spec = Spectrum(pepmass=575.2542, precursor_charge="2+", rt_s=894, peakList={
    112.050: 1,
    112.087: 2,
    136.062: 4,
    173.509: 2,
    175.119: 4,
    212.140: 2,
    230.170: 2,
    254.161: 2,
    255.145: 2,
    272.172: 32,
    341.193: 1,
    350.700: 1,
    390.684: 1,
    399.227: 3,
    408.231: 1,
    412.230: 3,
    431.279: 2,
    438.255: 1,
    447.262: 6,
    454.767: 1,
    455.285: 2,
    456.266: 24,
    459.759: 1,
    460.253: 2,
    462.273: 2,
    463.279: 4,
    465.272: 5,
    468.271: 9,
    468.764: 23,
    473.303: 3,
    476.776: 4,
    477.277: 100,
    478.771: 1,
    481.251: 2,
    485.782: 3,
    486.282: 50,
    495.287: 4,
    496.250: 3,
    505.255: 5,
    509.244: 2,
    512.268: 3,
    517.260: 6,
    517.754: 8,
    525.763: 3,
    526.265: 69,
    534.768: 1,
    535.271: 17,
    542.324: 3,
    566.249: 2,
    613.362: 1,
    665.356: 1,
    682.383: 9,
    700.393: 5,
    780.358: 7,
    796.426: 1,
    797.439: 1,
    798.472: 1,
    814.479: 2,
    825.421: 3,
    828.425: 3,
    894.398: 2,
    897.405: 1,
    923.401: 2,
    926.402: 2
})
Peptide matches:
#1 [TMT6plex]-SRS[Phospho]AS[Phospho]PR (fair, 80%)
#2 [TMT6plex]-S[Phospho]RSAS[Phospho]PR (speculative, 20%)
Localization is not certain.
Organism: Homo sapiens
Neutral mass: 1148.494 Da
Peak annotations under the best match: 526.265 -> parent-H3PO4++, 272.172 -> y2, 780.358 -> b5-H3PO4, 175.119 -> y1, 412.230 -> y4-H3PO4, 473.303 -> b2, 542.324 -> b3-H3PO4, 254.161 -> y2-H2O, 112.087 -> imm R-NH3, 230.170 -> cleaved tag, 255.145 -> y2-NH3, 455.285 -> b2-H2O, 566.249 -> parent-H2O++, 613.362 -> b4-H3PO4, 390.684 -> b5-H3PO4++, 341.193 -> y3-H3PO4

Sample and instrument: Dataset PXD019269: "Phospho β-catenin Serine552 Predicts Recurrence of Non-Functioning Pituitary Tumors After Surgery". The sample analysed here came from Homo sapiens. Experimental condition: material: pituitary tumour tissue; clinical group: non-functioning pituitary tumour; extract: TiO2 phosphopeptide enrichment; tmt channels: non-invasive/non-recurrent (126), invasive (127, 129), recurrent (130); fraction: bRPLC fraction 10. Digestion was done with trypsin. Spectra from LTQ Orbitrap, fragmentation method HCD.